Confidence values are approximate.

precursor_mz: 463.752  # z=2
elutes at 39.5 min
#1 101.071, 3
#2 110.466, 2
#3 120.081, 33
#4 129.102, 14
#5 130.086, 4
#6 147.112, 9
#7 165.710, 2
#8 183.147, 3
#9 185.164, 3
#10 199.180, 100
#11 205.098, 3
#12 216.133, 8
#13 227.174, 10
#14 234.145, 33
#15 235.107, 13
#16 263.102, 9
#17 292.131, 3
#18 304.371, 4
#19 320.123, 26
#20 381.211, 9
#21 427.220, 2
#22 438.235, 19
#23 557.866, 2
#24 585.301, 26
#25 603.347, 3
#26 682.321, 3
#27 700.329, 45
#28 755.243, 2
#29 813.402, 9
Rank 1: LIDFGFSK
Est. probability: 99%
Modifications: none; Molecular formula: C45H67N9O12; Intensity explained: 94%; Backbone bonds with an ion: 7 of 7
Labelled peaks:
a2	199.180
y6	700.329
Imm-F	120.081
y2	234.145
y5	585.301
int. DFG	320.123
y4	438.235
y1-H2O	129.102
int. FS	235.107
b2	227.174
int. DF	263.102
y1	147.112
y7	813.402
y3	381.211
y2-H2O	216.133
y1-NH3	130.086
int. FG	205.098
int. GFS	292.131
y6-H2O	682.321

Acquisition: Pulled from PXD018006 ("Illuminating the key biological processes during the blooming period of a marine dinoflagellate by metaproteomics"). The sample originates from Prorocentrum donghaiense. Recorded for this sample: material: cells (field phytoplankton); setting: coastal sea, dinoflagellate bloom area; extract: tryptic peptides, high-pH reversed-phase fraction. Proteolysis was carried out with trypsin. MS2 spectra: HCD, acquired on Q Exactive HF.